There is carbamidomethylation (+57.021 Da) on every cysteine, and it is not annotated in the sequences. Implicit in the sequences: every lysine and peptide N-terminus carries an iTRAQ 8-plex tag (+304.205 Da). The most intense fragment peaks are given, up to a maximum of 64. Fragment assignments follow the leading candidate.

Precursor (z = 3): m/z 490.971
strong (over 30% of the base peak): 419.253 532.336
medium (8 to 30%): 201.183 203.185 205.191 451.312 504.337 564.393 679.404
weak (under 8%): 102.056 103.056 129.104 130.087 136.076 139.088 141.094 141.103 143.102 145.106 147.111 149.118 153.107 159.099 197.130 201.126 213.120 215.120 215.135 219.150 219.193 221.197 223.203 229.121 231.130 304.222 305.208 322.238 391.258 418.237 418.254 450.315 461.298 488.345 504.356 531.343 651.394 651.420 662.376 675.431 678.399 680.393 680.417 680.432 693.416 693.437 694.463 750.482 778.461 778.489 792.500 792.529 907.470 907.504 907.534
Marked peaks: y1 451.312, y2 564.393, y3 693.437, y4 792.500, b1 419.253, b2 532.336, b3 679.404, b4 778.489, b5 907.534, y3-H2O 675.431, y5-H2O++ 461.298, b3-NH3 662.376, a1 391.258, a2 504.337, a3 651.420, cleaved tag 305.208
Match: NIFVELK
Confidence: high, 99%
Modifications: only the fixed ones | Calculated monoisotopic mass: 1469.9067 Da | Share of listed intensity explained: 62% | Backbone bonds with an ion: 6 of 6 | From protein: ATP synthase 24 kDa subunit, mitochondrial (Ahy_B03g063526, A0A444ZXJ8) | Taxon: Arachis hypogaea

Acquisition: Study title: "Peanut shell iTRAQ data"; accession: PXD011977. The sample material stems from Arachis hypogaea. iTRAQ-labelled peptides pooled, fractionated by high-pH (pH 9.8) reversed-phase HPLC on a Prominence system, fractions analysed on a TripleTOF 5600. The sample: run type: fraction series; material: shell; extract: high-pH reversed-phase peptide fraction; itraq channels: mixed treatment conditions. Proteolysis: trypsin. Run on TripleTOF 5600.